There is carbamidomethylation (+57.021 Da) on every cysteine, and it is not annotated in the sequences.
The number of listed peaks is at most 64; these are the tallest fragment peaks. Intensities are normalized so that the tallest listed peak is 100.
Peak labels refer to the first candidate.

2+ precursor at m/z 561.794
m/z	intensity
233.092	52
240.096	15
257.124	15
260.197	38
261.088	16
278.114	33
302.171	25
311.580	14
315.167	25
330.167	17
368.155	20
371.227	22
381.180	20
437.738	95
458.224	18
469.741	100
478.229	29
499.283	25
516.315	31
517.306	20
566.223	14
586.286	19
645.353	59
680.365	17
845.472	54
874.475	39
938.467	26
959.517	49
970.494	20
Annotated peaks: y2 = 260.197 | b2-NH3 = 261.088 | b2 = 278.114 | y3-NH3 = 371.227 | int K[+72.0211]EQ = 458.224 | b3 = 478.229 | y4-NH3 = 499.283 | y4 = 516.315 | int K[+72.0211]EQQ = 586.286 | y5 = 645.353 | y6 = 845.472 | y7 = 959.517
Leading candidate: YNK[+72.0211]EQQLK
Est. probability: 90%
PTMs: lactylation on K3
Molecular formula: C49H79N13O17
Monoisotopic mass: 1121.5717 Da
Explained intensity: 42%
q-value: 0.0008
Observed mass: 1121.573 Da

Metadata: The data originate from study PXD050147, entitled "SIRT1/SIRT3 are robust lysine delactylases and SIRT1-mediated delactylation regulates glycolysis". organism=Homo sapiens. HepG2 cell lysates were digested in solution with trypsin. Peptides were enriched with pan anti-Kla or pan anti-Kac antibody beads in NETN buffer, eluted with 0.1% TFA, and analysed label-free on a Q Exactive HF. Experimental condition: strain: HepG2; material: cells; health: hepatoblastoma; genotype: wild type; extract: lysine lactylation peptide enrichment (pan anti-Kla). Digestion protease: trypsin. MS instrument: Q Exactive HF | fragmentation: HCD.